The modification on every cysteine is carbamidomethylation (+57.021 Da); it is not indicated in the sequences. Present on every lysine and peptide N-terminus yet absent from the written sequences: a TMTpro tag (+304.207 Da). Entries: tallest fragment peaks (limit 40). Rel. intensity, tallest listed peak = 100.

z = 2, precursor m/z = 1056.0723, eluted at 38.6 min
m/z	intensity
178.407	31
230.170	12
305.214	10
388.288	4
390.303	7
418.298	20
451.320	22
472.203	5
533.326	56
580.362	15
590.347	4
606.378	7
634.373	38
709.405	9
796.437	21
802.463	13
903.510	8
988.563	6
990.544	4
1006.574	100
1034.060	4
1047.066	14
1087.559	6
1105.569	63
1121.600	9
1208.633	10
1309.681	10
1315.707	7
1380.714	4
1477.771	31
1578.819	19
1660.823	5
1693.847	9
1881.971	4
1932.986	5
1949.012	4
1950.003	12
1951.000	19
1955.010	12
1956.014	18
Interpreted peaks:
mz,ion
305.214,intact tag
390.303,a1
418.298,b1
451.320,y1
472.203,int(PATSD)
533.326,b2
580.362,y2
606.378,a3
634.373,b3
709.405,y3
796.437,y4
802.463,b5
903.510,b6
988.563,y6-H2O
990.544,b7
1006.574,y6
1047.066,p-H2O++
1087.559,b8-H2O
1105.569,b8
1121.600,y7
1208.633,y8
1309.681,y9
1315.707,b10
1380.714,y10
1477.771,y11
1578.819,y12
1660.823,b13
1693.847,y13
Suggested sequence: LDTPATSDPLSEEK
Assignment confidence: high, 99%
Formula: C79[13C]14H153N17[15N]4O33
Monoisotopic mass: 2110.1291 Da
Intensity explained: 80%
Cleavages seen: 12 of 13
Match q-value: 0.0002
From protein: E3 ubiquitin-protein ligase RNF10 (RNF10, Q8N5U6)
Species: Homo sapiens
Stretches of unproven order: P9-L10

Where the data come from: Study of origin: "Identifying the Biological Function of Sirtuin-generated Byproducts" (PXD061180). The origin of the sample is Homo sapiens. Experimental condition: strain: HCT116; material: cell lysate; extract: soluble fraction after 48-58 °C heat gradient; multiplexed treatments: water control, O-acetyl-ADP-ribose, ADP-ribose, nicotinamide, NAD, AMP (1 mM each). The peptides come from proteins digested with trypsin. The measurements used Orbitrap Fusion Lumos as the mass spectrometer and HCD for fragmentation.